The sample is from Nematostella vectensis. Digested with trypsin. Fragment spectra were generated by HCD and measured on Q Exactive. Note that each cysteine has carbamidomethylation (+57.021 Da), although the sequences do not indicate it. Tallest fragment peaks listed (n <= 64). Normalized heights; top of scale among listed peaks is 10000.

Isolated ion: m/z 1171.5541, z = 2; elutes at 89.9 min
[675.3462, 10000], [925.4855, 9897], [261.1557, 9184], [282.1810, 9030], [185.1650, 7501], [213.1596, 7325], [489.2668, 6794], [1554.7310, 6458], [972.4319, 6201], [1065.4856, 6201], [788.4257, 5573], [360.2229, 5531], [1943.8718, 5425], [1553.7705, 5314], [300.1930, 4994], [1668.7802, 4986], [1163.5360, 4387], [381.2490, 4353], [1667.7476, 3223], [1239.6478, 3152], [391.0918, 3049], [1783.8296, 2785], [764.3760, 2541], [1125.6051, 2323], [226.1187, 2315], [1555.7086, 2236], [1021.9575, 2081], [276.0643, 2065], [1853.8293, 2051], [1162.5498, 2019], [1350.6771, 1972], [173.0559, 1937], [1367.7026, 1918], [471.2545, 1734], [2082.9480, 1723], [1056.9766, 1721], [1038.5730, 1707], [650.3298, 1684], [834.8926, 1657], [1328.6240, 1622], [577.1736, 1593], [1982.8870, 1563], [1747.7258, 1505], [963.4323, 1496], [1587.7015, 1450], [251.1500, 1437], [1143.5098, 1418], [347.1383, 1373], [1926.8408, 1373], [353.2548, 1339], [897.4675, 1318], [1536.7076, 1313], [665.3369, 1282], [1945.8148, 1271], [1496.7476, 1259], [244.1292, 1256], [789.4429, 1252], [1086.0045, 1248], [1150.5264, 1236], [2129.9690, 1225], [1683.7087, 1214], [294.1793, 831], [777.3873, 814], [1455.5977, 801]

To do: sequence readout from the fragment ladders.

The precursor m/z of 1171.5541 at charge 2+ translates to a neutral mass of 2341.094 Da.

From a start of water plus a proton (19.018), the y ions read from the C-terminal end:
y2 261.1557: +242.1379 = a mass that would fit E + L/I, or K + N
y3 360.2229: +99.0672 = V
y4 489.2668: +129.0439 = E
y5 675.3462: +186.0794 = W
y6 788.4257: +113.0795 = L/I
y7 925.4855: +137.0598 = H
y8 1038.5730: +113.0875 = L/I
y9 1125.6051: +87.0321 = S
y10 1239.6478: +114.0427 = N
y11 1367.7026: +128.0548 = Q
y12 1496.7476: +129.0450 = E
y13 1553.7705: +57.0229 = G
y14 1668.7802: +115.0097 = D
Step from the final y ion to the whole peptide (MH+): 673.32 = an unassigned stretch

In the b series, reading runs from the N-terminus and begins at a proton (1.007):
b2 213.1596: +212.1523 = a mass that would fit L/I + V
b3 300.1930: +87.0334 = S
b? 1982.8870: +1682.6940 = an unassigned stretch
MH+ less water exceeds the last b ion by 341.20, corresponding to an unassigned stretch

Joining the ladders at b 300.1930 and y 1668.7802: 374.14 = an unassigned stretch

These singly charged ions give only part of the sequence: [gap 212.1523]S[gap 374.14]DGEQNSLHLWEV[gap 242.1379]. Read L as L or I.

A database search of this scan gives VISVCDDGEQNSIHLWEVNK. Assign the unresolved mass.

VI weighs 212.152, for the gap of 212.1523.
VC[+57.0215]D weighs 374.126, for the gap of 374.14.
NK weighs 242.138, for the gap of 242.1379.
The whole peptide comes to 2341.101 Da, against 2341.094 measured.

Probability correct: 99%
Ion assignments: 261.1557 [y2 +NK], 360.2229 [y3 +V], 489.2668 [y4 +E], 675.3462 [y5 +W], 788.4257 [y6 +L], 925.4855 [y7 +H], 1038.5730 [y8 +I], 1125.6051 [y9 +S], 1239.6478 [y10 +N], 1367.7026 [y11 +Q], 1496.7476 [y12 +E], 1553.7705 [y13 +G], 777.3873 [y13++], 1668.7802 [y14 +D], 834.8926 [y14++], 1783.8296 [y15 +D], 1943.8718 [y16 +C], 972.4319 [y16++], 1021.9575 [y17++ +V], 2129.9690 [y18 +S], 1065.4856 [y18++], 213.1596 [b2 +VI], 300.1930 [b3 +S], 1667.7476 [b15], 1853.8293 [b16 +W], 1982.8870 [b17 +E], 244.1292 [y2-NH3], 471.2545 [y4-H2O], 1350.6771 [y11-NH3], 1926.8408 [y16-NH3], 963.4323 [y16-H2O++], 1056.9766 [y18-NH3++], 282.1810 [b3-H2O], 381.2490 [b4-H2O], 185.1650 [a2], 1162.5498 [p-H2O++], 173.0559 [DG internal], 251.1500 [IH internal], 276.0643 [CD internal], 347.1383 [SVC internal], 391.0918 [CDD internal]